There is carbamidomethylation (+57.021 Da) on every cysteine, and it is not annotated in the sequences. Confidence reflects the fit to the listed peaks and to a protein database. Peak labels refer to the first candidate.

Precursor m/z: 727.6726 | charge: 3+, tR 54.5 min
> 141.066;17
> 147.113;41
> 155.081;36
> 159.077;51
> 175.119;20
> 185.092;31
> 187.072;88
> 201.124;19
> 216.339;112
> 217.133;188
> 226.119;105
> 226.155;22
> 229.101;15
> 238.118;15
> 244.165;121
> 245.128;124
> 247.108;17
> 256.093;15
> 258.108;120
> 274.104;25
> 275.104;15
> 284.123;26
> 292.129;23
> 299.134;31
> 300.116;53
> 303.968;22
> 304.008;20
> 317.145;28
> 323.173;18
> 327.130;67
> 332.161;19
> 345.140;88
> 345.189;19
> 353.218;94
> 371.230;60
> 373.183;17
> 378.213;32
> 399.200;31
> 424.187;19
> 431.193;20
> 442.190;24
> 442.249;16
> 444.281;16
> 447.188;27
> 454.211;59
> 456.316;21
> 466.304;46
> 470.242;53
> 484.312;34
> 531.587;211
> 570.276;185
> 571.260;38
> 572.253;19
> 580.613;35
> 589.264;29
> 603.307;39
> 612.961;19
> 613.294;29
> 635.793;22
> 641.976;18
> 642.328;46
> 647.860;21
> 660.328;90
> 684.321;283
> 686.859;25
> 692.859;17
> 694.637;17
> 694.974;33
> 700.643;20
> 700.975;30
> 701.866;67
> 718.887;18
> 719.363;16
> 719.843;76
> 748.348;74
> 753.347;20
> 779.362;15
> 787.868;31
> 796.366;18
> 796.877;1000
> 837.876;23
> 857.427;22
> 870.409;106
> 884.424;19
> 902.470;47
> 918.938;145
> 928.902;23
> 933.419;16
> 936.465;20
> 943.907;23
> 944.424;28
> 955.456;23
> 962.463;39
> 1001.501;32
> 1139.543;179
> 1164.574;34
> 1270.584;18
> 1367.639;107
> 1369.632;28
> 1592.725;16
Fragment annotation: 175.119 is y1, 603.307 is y5, 660.328 is y6, 399.200 is y7^2, 884.424 is y8, 955.456 is y9, 1139.543 is y11, 570.276 is y11^2, 1270.584 is y12, 635.793 is y12^2, 1367.639 is y13, 684.321 is y13^2, 719.843 is y14^2, 748.348 is y15^2, 1592.725 is y16, 796.877 is y16^2, 870.409 is y17^2, 918.938 is y18^2, 962.463 is y19^2, 641.976 is y19^3, 187.072 is b2, 258.108 is b3, 345.140 is b4, 442.190 is b5, 589.264 is b6, 642.328 is y6-H2O, 787.868 is y16-H2O^2, 327.130 is b4-H2O, 424.187 is b5-H2O, 571.260 is b6-H2O, 796.366 is b9-H2O, 944.424 is b20-H2O^2, 159.077 is a2, 317.145 is a4, 155.081 is PG internal, 185.092 is SP internal, 217.133 is PF-CO internal, 226.119 is PGA internal, 229.101 is PM internal, 245.128 is PF internal, 256.093 is DAS-H2O internal, 274.104 is DAS internal, 284.123 is GPE internal, 323.173 is PGAP internal, 332.161 is SPF internal, 454.211 is PGAPM internal, 470.242 is PFPGA internal
Peptide call: ADASPFPGAPMPSASHGPETTR
Confidence: 99%
Alternatives: nothing close
Calculated monoisotopic mass: 2179.9957 Da; Error: +0.1 ppm; Intensity explained: 68%; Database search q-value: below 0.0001; Source protein: Protein transport protein sec16 (SEC16A, F1N6K7); Protein positions: 119-140; Neutral mass: 2179.996 Da

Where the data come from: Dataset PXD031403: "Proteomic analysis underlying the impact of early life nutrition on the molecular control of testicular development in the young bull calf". Sample organism: Bos taurus. The sample: material: testes parenchyma. Enzyme: trypsin. Mass spectrometer: Q Exactive. Fragmentation method: HCD.